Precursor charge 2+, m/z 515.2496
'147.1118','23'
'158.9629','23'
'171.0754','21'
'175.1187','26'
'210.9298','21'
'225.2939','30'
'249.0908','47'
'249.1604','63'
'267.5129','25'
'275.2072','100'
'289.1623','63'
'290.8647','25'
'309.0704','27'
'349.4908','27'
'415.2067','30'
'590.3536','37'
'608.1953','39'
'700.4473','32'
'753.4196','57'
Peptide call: M[Oxidation]EYVTDKK
P(correct): 99%
Modifications: oxidation on M1 | Theoretical neutral mass: 1028.4848 Da | Error: -0.2 ppm | Matched intensity: 37% | Stretches of unproven order: M1-E2, V4-D6
Ion assignments:
147.1118 → y(1)
275.2072 → y(2)
590.3536 → y(5)
753.4196 → y(6)
249.0908 → a(2)

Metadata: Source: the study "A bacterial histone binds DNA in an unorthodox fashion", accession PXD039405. The sample: organism: Bdellovibrio bacteriovorus; material: cells; extract: whole cell extract; method: Q Exactive, HCD, 120 min gradient. The digest was prepared with trypsin. Fragmented using HCD.